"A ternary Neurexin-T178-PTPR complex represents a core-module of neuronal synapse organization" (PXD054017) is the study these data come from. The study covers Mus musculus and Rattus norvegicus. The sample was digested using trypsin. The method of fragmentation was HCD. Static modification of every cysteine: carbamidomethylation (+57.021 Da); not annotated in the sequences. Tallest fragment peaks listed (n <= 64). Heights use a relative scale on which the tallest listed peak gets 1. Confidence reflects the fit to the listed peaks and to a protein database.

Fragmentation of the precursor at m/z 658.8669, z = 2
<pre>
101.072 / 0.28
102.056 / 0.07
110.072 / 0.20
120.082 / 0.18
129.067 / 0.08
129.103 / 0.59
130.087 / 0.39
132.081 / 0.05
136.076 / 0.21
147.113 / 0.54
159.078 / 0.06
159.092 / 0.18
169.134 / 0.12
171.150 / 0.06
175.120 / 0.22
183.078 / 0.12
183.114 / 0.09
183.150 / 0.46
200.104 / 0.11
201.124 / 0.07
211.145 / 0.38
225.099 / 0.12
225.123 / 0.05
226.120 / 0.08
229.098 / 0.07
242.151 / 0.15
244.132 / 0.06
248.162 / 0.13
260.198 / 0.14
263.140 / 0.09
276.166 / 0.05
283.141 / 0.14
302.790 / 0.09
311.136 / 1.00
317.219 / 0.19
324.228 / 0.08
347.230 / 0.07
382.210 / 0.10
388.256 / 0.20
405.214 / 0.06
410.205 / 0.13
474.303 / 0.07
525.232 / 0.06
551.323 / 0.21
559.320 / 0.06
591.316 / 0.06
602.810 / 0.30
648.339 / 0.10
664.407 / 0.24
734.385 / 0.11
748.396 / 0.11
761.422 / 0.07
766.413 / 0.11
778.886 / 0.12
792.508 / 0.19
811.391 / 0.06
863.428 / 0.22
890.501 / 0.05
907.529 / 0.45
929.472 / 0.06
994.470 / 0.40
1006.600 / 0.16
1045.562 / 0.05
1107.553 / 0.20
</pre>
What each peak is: 101.072 (imm Q), 129.067 (int. AG), 129.103 (y1-18), 130.087 (y1-17), 136.076 (imm Y), 147.113 (y1), 183.078 (b2), 200.104 (int. AQ), 242.151 (int. AGL), 244.132 (int. DK), 260.198 (y2), 283.141 (a3), 311.136 (b3), 317.219 (y3), 382.210 (a4), 388.256 (y4), 405.214 (int. LYAG), 410.205 (b4), 525.232 (b5), 551.323 (y5), 559.320 (y10-17^2), 664.407 (y6), 748.396 (b7-18), 766.413 (b7), 792.508 (y7), 890.501 (y8-17), 907.529 (y8), 929.472 (b8), 1006.600 (y9)
Top hit: (pyro)-QAQVDKLYAGLK
Est. probability: 99%
Modifications: cyclisation to pyroglutamate on the N-terminus | Molecular formula: C60H97N15O18 | Mass error: +4.3 ppm | Share of listed intensity explained: 57% | Backbone bonds with an ion: 10 of 11 | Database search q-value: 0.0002 | Source protein: Spectrin beta chain, non-erythrocytic 2 (Sptbn2, Q9QWN8) | Position in protein: 1669-1680 | Organism: Rattus norvegicus | Measured neutral mass: 1315.719 Da | Order not shown by the fragments: Q1-A2
Another precursor seems to contribute: LPLMECVQVTK, charge 2, m/z 659.35; its peaks: 211.145 (b2), 248.162 (y2), 324.228 (b3), 347.230 (y3), 734.385 (y6), 863.428 (y7), 994.470 (y8), 1107.553 (y9)